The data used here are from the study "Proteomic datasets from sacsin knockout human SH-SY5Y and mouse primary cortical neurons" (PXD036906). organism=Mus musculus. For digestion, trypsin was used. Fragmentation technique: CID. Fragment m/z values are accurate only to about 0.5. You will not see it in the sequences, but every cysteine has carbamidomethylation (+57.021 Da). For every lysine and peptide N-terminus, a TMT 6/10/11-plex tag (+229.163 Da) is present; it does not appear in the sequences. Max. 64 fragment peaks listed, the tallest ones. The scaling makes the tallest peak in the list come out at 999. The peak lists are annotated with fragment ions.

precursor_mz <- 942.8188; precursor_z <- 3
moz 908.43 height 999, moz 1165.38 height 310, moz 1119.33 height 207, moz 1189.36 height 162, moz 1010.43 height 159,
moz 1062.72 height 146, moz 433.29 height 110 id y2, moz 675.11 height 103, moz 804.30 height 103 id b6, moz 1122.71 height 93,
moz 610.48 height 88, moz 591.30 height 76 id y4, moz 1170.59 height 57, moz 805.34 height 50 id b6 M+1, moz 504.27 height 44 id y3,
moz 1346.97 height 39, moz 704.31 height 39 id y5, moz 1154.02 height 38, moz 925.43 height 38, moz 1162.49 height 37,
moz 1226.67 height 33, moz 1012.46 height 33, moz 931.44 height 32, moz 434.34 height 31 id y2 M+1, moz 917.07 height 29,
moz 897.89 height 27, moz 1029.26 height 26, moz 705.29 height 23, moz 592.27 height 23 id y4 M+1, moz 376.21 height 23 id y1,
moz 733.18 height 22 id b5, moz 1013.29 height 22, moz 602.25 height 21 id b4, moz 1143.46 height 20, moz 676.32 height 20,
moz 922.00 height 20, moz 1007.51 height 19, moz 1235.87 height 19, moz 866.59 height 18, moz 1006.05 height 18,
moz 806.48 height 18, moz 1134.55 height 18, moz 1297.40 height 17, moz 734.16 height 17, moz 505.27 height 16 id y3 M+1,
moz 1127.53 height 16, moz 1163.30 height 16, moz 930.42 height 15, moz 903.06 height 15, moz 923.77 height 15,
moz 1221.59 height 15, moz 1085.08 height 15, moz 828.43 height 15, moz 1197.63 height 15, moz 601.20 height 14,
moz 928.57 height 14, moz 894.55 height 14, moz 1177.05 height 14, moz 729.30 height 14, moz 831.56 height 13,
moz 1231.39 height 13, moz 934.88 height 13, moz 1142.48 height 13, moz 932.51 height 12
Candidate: ATEAMAPQLSLDNCYEVLSAGK (0.90)
Modifications: only the fixed ones
Chemical formula: C116[13C]8H202N28[15N]2O40S2
Matched intensity: 15%
Bond coverage: 8 of 21
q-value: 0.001
From protein: Kelch repeat and BTB domain-containing protein 11 (Kbtbd11, Q8BNW9)
Residues: 229-250
Organism: Mus musculus
Observed mass: 2825.435 Da
Order not shown by the fragments: A1-A4, P7-V17